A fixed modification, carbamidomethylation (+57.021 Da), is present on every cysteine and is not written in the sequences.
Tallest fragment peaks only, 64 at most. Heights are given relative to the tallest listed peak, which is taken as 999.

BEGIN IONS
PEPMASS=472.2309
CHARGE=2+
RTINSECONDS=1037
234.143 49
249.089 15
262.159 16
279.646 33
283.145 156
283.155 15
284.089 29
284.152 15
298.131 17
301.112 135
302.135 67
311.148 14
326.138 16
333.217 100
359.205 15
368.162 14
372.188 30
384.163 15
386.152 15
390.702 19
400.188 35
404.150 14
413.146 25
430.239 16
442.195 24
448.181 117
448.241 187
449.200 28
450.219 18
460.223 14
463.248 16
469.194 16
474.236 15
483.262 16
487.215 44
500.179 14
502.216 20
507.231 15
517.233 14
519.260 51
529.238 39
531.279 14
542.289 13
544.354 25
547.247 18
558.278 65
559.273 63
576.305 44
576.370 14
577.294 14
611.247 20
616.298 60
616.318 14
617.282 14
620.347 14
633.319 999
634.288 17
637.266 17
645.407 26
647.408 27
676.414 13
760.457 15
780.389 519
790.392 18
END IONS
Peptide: YFGQDVSK, 99%
Modified residues: none | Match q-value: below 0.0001 | Species: Brucella abortus | Stretches of unproven order: S7-K8
Marked peaks: [(234.143, "y2"), (279.646, "y5-H2O++"), (283.145, "a2"), (302.135, "internal-DVS"), (333.217, "y3"), (368.162, "b3"), (390.702, "y7++"), (448.181, "internal-FGQD"), (448.241, "y4"), (558.278, "y5-H2O"), (559.273, "y5-NH3"), (576.305, "y5"), (611.247, "b5"), (616.298, "y6-NH3"), (633.319, "y6"), (780.389, "y7")]

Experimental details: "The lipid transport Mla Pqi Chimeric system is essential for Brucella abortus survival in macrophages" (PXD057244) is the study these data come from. The sample derives from Brucella abortus. Sample conditions: material: cell lysate; extract: Strep-tag affinity pull-down of MpcA (MagStrep XT beads). Proteins were cut into peptides with trypsin. Tandem mass spectra were obtained on timsTOF Pro.